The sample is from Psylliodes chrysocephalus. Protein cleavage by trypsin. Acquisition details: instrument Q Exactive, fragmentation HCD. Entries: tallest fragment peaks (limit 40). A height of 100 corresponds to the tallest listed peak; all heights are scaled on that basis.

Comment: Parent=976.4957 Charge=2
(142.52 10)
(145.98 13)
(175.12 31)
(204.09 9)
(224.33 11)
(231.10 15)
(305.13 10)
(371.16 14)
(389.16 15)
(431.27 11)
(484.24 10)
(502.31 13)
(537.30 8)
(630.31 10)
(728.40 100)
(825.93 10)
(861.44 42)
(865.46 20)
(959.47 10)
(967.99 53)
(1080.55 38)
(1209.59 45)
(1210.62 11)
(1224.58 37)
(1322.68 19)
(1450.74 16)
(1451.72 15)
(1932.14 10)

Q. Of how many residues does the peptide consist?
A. Residue count: 17.

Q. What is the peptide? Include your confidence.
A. TEASIQLESQHPEAQKR (confidence 99%)

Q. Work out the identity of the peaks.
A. {"y6": 728.40, "precursor-NH3++": 967.99, "y10": 1209.59, "y15++": 861.44, "y9": 1080.55, "b11": 1224.58, "y1": 175.12, "y7": 865.46, "y11": 1322.68, "y12": 1450.74, "b2": 231.10, "b4": 389.16, "b4-H2O": 371.16, "y4": 502.31, "y3": 431.27, "b9": 959.47, "b5-H2O": 484.24, "b6": 630.31, "y14++": 825.93}

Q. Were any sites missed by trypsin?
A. Cleavage was missed after K16, for a total of 1.

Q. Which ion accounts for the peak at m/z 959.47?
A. m/z 959.47 corresponds to b9, i.e. the first 9 residues (TEASIQLES), charge 1+.